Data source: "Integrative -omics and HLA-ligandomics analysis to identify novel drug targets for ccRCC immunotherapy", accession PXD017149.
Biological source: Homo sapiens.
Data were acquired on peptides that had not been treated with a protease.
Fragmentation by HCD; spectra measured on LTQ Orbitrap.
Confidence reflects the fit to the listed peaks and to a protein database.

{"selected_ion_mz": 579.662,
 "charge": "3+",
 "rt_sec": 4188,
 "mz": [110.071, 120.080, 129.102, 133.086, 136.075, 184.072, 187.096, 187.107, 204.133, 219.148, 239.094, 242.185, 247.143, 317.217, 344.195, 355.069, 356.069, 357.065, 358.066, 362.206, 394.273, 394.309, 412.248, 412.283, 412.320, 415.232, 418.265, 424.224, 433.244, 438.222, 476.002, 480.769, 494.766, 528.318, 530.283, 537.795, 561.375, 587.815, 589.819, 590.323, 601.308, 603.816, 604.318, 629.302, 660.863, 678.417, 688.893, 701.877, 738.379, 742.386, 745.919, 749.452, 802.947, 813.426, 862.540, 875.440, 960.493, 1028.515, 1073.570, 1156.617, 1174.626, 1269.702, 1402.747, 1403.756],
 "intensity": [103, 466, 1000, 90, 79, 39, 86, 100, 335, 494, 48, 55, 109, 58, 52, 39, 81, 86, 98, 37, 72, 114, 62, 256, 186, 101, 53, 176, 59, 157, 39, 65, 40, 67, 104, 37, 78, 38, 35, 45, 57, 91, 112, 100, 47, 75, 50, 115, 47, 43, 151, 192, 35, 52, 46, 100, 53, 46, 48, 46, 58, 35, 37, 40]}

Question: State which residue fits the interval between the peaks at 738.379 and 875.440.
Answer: Subtraction gives 137.061, which matches the residue mass of histidine (H) (137.059).

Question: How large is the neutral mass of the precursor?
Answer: 1735.964 Da, i.e. (m/z − 1.00728) × 3.

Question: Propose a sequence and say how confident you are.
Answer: {"FVKEFSHIAFLTIKG": "99%"}

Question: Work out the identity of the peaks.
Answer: y2 = 204.13, y3 = 317.22, y4 = 418.27, y6 = 678.42, y7 = 749.45, y8 = 862.54, y13++ = 745.92, b2 = 247.14, b6 = 738.38, b7 = 875.44, b7++ = 438.22, b8++ = 494.77, b9++ = 530.28, b10++ = 603.82, y2-NH3 = 187.11, b12-H2O = 1402.75, b12-H2O++ = 701.88, a2 = 219.15, IK internal = 242.19, FLT-H2O internal = 344.20, FLT internal = 362.21, AFLT internal = 433.24, immonium H = 110.07, immonium F = 120.08, b10++ iso1 = 604.32, b12-H2O iso1 = 1403.76

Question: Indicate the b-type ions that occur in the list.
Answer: b2, b6, b7, b8, b9 and b10.

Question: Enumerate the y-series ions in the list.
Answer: y2, y3, y4, y6, y7, y8 and y13.

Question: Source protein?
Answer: Lysosomal protective protein (CTSA, P10619), residues 440 to 454.